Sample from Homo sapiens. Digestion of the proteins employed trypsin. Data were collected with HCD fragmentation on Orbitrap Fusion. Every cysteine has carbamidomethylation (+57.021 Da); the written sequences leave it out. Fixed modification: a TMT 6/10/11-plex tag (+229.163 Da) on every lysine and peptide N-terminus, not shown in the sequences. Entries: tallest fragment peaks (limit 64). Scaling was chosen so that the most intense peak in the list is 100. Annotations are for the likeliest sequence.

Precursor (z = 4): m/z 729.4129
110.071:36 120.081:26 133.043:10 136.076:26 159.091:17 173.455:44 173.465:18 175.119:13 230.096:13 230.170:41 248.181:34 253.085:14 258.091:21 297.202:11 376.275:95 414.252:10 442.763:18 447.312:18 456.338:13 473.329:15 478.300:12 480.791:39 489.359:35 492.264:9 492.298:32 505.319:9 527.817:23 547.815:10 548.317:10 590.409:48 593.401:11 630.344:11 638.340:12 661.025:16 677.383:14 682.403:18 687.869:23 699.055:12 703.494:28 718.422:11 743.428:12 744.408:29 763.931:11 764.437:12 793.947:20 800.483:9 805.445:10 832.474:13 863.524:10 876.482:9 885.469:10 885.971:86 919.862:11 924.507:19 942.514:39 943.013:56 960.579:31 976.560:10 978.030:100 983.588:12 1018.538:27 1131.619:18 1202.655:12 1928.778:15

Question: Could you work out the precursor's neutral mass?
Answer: The neutral mass is 2913.622 Da, from (m/z − 1.00728) × 4.

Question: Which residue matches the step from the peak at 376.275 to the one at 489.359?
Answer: With a residue mass of 113.084, leucine or isoleucine (L/I) matches the gap of 113.084.

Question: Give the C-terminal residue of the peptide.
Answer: K, that is, lysine.

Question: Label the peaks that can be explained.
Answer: 978.030 is b13++, 376.275 is y1, 885.971 is b11++, 943.013 is b12++ 13C, 590.409 is y3, 230.170 is intact tag, 942.514 is b12++, 480.791 is y6++, 489.359 is y2, 960.579 is y6, 703.494 is y4, 120.081 is imm. F, 136.076 is imm. Y, 258.091 is internal-PC, 682.403 is b8++, 230.096 is internal-PC-CO, 764.437 is b9++ 13C, 763.931 is b9++, 133.043 is imm. C(cam), 863.524 is y5, 492.264 is b2

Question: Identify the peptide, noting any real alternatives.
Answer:
1. FDVQSSLKYEDLAPCITLK (prob. 99%)

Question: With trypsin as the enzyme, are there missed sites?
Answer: Missed cleavages: 1; C-terminal to K8.